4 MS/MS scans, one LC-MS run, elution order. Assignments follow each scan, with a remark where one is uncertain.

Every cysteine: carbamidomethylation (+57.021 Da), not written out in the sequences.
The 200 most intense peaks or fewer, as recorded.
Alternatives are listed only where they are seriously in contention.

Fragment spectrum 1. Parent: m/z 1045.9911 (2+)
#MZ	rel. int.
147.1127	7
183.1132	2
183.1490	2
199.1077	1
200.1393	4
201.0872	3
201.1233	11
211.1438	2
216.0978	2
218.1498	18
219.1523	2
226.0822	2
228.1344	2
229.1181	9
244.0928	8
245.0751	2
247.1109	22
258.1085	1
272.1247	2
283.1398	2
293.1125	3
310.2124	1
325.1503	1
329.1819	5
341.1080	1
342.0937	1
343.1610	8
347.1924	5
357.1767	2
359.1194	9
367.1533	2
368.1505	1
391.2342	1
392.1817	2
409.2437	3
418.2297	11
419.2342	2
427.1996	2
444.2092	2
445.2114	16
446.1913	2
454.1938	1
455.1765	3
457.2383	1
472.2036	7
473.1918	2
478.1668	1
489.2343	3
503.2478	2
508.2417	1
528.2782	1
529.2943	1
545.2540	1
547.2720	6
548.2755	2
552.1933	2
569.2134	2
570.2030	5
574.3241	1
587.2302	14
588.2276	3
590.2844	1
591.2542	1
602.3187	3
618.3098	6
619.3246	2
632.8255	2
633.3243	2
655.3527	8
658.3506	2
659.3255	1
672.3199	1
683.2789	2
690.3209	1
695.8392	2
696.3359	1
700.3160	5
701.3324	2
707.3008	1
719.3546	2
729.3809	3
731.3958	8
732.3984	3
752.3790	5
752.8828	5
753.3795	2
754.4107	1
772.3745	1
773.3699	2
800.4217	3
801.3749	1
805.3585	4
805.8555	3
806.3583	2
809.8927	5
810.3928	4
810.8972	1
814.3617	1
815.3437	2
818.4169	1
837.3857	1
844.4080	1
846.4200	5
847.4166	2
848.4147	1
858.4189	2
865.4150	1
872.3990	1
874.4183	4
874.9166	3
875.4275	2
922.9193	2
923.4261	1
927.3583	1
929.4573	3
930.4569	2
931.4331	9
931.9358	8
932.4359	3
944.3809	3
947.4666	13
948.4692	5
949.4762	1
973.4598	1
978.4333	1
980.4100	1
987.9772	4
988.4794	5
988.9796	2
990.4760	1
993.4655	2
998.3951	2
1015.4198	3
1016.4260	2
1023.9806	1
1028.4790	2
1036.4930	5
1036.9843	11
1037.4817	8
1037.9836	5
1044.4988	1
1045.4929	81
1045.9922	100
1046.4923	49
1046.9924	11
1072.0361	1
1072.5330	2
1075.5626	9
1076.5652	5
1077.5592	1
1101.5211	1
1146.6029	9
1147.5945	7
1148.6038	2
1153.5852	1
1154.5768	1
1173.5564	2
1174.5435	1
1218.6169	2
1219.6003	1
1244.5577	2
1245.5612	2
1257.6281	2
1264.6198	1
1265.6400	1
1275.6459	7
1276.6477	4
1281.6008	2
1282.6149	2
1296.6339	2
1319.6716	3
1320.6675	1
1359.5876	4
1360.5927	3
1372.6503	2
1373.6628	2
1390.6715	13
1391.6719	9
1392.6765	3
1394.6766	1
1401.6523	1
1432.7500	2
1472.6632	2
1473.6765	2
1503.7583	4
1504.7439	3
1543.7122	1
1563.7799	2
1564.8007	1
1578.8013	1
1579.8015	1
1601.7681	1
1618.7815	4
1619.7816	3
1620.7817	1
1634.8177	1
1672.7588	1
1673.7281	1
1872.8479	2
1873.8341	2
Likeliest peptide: MNAVKNAIDDAEDREAEAK isolated at M+1
Probability: 40%
Runners-up: -
Observed mass: 2089.968 Da (M+1 peak)
Marked peaks:
  147.11 y1
  200.14 y2-18
  201.12 y2-17
  218.15 y2
  219.15 y2 iso1
  329.18 y3-18
  347.19 y3
  418.23 y4
  419.23 y4 iso1
  547.27 y5
  548.28 y5 iso1
  801.37 y7-17
  872.40 b16^2
  1036.49 p-18^2
  1036.98 p-17^2
  1037.48 p-17^2 iso1
  1037.98 p-17^2 iso2
  1045.49 p^2
  1045.99 p^2 iso1
  1046.49 p^2 iso2
  1046.99 p^2 iso3
  1543.71 b14
  1672.76 b15
  1872.85 b17

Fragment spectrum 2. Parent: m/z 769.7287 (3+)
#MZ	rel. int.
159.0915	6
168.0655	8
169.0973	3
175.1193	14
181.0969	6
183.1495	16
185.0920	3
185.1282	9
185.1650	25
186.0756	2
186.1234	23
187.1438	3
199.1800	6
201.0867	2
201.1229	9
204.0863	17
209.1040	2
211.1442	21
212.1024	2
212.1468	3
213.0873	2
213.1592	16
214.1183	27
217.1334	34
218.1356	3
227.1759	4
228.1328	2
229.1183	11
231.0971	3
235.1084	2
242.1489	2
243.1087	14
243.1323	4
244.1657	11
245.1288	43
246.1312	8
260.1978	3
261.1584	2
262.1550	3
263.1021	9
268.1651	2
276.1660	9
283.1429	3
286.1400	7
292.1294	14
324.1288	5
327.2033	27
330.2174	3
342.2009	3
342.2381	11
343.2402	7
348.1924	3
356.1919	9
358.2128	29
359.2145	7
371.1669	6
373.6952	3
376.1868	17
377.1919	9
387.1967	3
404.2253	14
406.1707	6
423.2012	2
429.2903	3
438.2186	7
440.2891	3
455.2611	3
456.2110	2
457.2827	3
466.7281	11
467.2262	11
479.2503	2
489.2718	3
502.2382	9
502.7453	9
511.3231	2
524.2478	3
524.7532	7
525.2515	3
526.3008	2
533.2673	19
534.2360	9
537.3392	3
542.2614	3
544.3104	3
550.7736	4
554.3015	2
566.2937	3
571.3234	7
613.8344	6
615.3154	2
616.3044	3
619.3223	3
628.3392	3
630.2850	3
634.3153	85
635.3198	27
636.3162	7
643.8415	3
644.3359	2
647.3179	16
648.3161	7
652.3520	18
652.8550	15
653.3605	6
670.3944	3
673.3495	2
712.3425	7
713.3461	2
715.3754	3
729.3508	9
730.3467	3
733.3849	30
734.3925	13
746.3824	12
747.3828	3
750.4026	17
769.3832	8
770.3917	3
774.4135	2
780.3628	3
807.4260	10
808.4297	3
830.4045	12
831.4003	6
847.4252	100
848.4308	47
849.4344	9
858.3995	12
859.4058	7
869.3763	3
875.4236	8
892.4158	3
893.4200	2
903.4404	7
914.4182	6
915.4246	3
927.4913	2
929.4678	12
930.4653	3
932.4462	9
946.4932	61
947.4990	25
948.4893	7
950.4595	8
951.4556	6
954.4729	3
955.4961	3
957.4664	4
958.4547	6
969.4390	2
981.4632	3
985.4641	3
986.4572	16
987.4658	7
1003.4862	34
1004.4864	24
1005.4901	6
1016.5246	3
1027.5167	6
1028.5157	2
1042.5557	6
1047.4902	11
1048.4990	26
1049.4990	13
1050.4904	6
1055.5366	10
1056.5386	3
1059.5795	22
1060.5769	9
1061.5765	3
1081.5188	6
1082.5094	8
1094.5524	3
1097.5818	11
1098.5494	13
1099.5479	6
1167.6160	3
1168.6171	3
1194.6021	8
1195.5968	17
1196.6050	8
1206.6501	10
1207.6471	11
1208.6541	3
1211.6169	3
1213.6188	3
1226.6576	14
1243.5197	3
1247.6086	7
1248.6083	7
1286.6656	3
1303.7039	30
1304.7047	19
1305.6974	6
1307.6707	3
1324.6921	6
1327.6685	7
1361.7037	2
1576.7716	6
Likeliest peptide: YQNQLVEGAPFLVNVTEQTR isolated at M+1
Probability: 99%
Runners-up: -
Formula: C102H160N28O33
Monoisotopic mass: 2305.1703 Da
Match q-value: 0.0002
Observed mass: 2306.164 Da (M+1 peak)
Residues whose order the peaks leave open: Y1-Q2
Marked peaks:
  169.10 internal AP
  175.12 y1
  185.17 internal LV-28
  186.12 internal VN-28
  201.12 internal VT
  213.09 internal TE-18
  213.16 internal LV
  214.12 internal VN
  217.13 internal PF-28
  218.14 internal PF-28 iso1
  229.12 internal VE
  231.10 internal TE
  242.15 internal QL
  243.11 internal QN
  245.13 internal PF
  246.13 internal PF iso1
  261.16 internal FL
  276.17 y2
  286.14 internal VEG
  292.13 b2
  327.20 internal LVN
  342.20 internal LVE
  356.19 internal NQL
  358.21 internal PFL
  359.21 internal PFL iso1
  371.17 internal QNQ
  387.20 y3-17
  404.23 y3
  406.17 b3
  455.26 internal NQLV
  457.28 internal PFLV
  533.27 y4
  534.24 b4
  571.32 internal PFLVN
  616.30 y5-18
  619.32 a5
  630.29 b5-17
  634.32 y5
  635.32 y5 iso1
  643.84 y11-17^2
  647.32 b5
  648.32 b5 iso1
  652.35 y11^2
  652.86 y11^2 iso1
  653.36 y11^2 iso2
  670.39 internal PFLVNV
  715.38 y6-18
  729.35 b6-17
  733.38 y6
  734.39 y6 iso1
  746.38 b6
  747.38 b6 iso1
  830.40 y7-17
  831.40 y7-17 iso1
  847.43 y7
  848.43 y7 iso1
  849.43 y7 iso2
  858.40 b7-17
  859.41 b7-17 iso1
  875.42 b7
  929.47 y8-17
  930.47 y8-17 iso1
  932.45 b8
  946.49 y8
  947.50 y8 iso1
  985.46 b9-18
  986.46 b9-17
  987.47 b9-17 iso1
  1003.49 b9
  1004.49 b9 iso1
  1005.49 b9 iso2
  1042.56 y9-17
  1059.58 y9
  1060.58 y9 iso1
  1061.58 y9 iso2
  1206.65 y10
  1207.65 y10 iso1
  1208.65 y10 iso2
  1247.61 b11
  1248.61 b11 iso1
  1286.67 y11-17
  1303.70 y11
  1304.70 y11 iso1
  1305.70 y11 iso2

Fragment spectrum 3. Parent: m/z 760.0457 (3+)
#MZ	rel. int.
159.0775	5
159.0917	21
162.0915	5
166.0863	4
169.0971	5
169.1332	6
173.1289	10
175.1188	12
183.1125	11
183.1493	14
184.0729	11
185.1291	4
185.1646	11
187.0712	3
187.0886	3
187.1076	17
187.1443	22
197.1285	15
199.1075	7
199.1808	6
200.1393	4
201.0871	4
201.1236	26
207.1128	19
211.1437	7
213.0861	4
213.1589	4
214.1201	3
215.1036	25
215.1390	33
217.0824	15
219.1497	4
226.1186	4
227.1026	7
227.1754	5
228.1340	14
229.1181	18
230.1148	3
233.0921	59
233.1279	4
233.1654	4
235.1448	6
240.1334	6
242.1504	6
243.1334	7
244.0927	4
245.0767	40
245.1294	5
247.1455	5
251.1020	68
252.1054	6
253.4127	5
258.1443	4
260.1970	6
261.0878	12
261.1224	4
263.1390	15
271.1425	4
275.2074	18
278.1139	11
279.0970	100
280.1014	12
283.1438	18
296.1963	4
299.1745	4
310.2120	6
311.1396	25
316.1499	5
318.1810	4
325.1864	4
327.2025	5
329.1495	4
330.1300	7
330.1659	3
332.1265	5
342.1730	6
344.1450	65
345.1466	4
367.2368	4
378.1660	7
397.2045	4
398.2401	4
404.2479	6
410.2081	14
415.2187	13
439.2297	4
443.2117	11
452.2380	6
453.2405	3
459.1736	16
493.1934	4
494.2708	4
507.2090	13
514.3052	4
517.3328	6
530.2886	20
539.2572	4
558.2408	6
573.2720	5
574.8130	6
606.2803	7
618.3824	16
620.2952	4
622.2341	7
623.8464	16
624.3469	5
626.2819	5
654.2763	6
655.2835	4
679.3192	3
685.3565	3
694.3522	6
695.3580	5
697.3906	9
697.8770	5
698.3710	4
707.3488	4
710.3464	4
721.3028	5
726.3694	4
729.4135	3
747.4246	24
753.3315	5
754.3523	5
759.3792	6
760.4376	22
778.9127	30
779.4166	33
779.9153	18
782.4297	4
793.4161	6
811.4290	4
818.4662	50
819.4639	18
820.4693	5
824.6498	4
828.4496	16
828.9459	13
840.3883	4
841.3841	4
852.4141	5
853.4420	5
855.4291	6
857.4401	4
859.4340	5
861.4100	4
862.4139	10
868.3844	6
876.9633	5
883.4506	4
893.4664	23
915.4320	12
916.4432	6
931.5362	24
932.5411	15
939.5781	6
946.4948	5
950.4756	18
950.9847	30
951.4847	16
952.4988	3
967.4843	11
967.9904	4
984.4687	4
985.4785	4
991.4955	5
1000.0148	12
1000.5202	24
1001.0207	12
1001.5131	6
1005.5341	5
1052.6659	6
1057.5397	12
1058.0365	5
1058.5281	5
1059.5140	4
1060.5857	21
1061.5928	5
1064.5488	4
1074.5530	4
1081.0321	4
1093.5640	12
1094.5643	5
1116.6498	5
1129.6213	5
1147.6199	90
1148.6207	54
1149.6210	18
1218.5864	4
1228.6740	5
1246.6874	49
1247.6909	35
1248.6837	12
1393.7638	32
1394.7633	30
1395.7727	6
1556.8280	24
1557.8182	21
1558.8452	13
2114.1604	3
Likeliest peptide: YDVDEVYFVSEIAETLEKK isolated at M+1
Probability: 99%
Runners-up: -
Formula: C104H157N21O36
Monoisotopic mass: 2276.1100 Da
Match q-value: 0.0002
Observed mass: 2277.115 Da (M+1 peak)
Residues whose order the peaks leave open: none
Marked peaks:
  169.10 internal VS-18
  185.13 internal IA
  187.11 internal VS
  187.14 internal TL-28
  197.13 internal TL-18
  201.09 internal AE
  201.12 internal EV-28
  215.10 internal DV
  215.14 internal TL
  217.08 internal SE
  219.15 internal FV-28
  229.12 internal EV
  235.14 internal VY-28
  240.13 internal EK-18
  243.13 internal EI
  245.08 internal DE
  247.15 internal FV
  251.10 a2
  252.11 a2 iso1
  258.14 internal EK
  261.09 b2-18
  263.14 internal VY
  275.21 y2
  279.10 b2
  280.10 b2 iso1
  283.14 internal YF-28
  311.14 internal YF
  316.15 internal VSE
  330.13 internal DVD
  330.17 internal SEI
  344.15 internal VDE
  345.15 internal VDE iso1
  378.17 b3
  404.25 y3
  410.21 internal VYF
  415.22 internal IAET
  443.21 internal VDEV
  459.17 internal DVDE
  493.19 b4
  507.21 internal DEVY
  517.33 y4
  618.38 y5
  622.23 b5
  623.85 y11^2
  624.35 y11^2 iso1
  721.30 b6
  729.41 y6-18
  747.42 y6
  778.91 y13^2
  779.42 y13^2 iso1
  779.92 y13^2 iso2
  818.47 y7
  819.46 y7 iso1
  820.47 y7 iso2
  828.45 y14^2
  828.95 y14^2 iso1
  931.54 y8
  932.54 y8 iso1
  950.48 y16^2
  950.98 y16^2 iso1
  951.48 y16^2 iso2
  991.50 y17-17^2
  1000.01 y17^2
  1000.52 y17^2 iso1
  1001.02 y17^2 iso2
  1057.54 y18^2
  1058.04 y18^2 iso1
  1060.59 y9
  1061.59 y9 iso1
  1147.62 y10
  1148.62 y10 iso1
  1149.62 y10 iso2
  1228.67 y11-18
  1246.69 y11
  1247.69 y11 iso1
  1248.68 y11 iso2
  1393.76 y12
  1394.76 y12 iso1
  1395.77 y12 iso2
  1556.83 y13
  1557.82 y13 iso1

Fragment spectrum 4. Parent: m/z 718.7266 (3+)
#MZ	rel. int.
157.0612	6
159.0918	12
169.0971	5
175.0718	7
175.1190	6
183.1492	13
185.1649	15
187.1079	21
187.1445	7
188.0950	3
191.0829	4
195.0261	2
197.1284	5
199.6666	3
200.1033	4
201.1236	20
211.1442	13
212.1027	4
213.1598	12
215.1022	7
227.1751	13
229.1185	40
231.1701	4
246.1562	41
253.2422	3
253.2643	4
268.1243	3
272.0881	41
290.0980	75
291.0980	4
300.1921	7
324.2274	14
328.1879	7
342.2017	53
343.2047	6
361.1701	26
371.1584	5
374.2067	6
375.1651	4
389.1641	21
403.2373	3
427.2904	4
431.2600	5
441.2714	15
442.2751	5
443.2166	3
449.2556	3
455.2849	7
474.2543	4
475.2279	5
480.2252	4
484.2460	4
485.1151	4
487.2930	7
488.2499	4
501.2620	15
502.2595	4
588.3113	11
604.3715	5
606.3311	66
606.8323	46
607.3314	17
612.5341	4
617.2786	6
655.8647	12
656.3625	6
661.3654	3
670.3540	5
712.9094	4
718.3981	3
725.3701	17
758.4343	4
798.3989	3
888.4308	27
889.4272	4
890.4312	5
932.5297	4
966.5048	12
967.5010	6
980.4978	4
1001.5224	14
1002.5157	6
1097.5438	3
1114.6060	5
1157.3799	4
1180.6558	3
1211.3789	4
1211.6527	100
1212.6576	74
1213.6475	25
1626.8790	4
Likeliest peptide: SSDVLDILVPILYHLNDAR isolated at M+1
Probability: 99%
Runners-up: -
Formula: C97H157N25O30
Monoisotopic mass: 2152.1528 Da
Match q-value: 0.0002
Observed mass: 2153.158 Da (M+1 peak)
Residues whose order the peaks leave open: L5-D6, N16-D17
Marked peaks:
  157.06 b2-18
  175.07 b2
  175.12 y1
  183.15 internal PI-28
  185.16 internal VL-28
  187.11 internal DV-28
  197.13 internal VP
  201.12 internal LD-28
  211.14 internal PI
  213.16 internal VL
  215.10 internal DV
  227.18 internal IL
  229.12 internal LD
  246.16 y2
  272.09 b3-18
  290.10 b3
  291.10 b3 iso1
  324.23 internal PIL
  328.19 internal DVL
  342.20 internal LDI
  343.20 internal LDI iso1
  361.17 a4
  371.16 b4-18
  389.16 b4
  441.27 internal VLDI
  442.28 internal VLDI iso1
  443.22 internal DVLD
  455.28 internal LDIL
  475.23 y4
  484.25 b5-18
  487.29 internal PILY
  501.26 y8^2
  588.31 y5
  606.33 y10^2
  606.83 y10^2 iso1
  607.33 y10^2 iso2
  617.28 b6
  655.86 y11^2
  656.36 y11^2 iso1
  725.37 y6
  888.43 y7
  889.43 y7 iso1
  890.43 y7 iso2
  932.53 y16^2
  1001.52 y8
  1114.61 y9
  1211.65 y10
  1212.66 y10 iso1

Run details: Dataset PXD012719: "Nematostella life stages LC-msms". Sample: Nematostella vectensis. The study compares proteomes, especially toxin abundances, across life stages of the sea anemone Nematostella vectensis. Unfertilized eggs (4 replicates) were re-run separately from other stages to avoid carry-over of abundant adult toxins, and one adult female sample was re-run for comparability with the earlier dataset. Cleavage enzyme: trypsin. Instrument: Q Exactive, HCD.